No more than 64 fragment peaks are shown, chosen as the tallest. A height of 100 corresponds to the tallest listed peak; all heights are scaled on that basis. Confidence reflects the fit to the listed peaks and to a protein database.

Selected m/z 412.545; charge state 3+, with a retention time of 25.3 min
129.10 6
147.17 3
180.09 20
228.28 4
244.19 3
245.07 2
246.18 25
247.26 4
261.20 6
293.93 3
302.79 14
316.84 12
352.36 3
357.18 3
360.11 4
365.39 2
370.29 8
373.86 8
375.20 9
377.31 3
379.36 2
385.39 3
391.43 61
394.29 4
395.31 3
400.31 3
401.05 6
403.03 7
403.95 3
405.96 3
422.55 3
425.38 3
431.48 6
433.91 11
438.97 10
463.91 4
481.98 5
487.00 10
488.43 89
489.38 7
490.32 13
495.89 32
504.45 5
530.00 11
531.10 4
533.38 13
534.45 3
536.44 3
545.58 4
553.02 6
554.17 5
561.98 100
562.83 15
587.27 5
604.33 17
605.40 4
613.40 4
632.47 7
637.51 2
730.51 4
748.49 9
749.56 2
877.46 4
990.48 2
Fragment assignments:
- y1, 147.17
- y2, 246.18
- y4, 490.32
- y6, 748.49
- y7++, 438.97
- y9++, 561.98
- b2, 261.20
- b3, 360.11
- b6++, 373.86
- b7++, 431.48
- b8, 990.48
- b8++, 495.89
- y2-H2O, 228.28
- b8-H2O++, 487.00
- b4 or y8++, 488.43
- y6 isotope, 749.56
Potential peptides:
  IM[Oxidation]VKEEDEVK, 99%
Elemental formula: C52H90N12O20S
Explained intensity: 49%
Backbone bonds with an ion: 8 of 9
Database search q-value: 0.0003
Neutral mass: 1234.613 Da

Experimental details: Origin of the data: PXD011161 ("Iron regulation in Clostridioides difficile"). Derived from Clostridioides difficile 050-P50-2011. Cells lysed by sonication in urea/thiourea/CHAPS buffer, acetone precipitation, SDS-PAGE with lanes cut into 10 slices, in-gel trypsin digestion; nanoLC (self-packed C18, 80 min acetic acid/acetonitrile gradient) on an Orbitrap Elite. Recorded for this sample: material: cells (cytoplasmic proteome); genotype: wild type; treatment: high iron; dose: 15 µM iron; time: exponential growth phase; medium: Clostridium difficile minimal medium (CDMM). Protease used: trypsin. Tandem mass spectra were obtained on LTQ Orbitrap Elite by means of CID fragmentation. Fragment masses are of low resolution, good to about 0.5 m/z.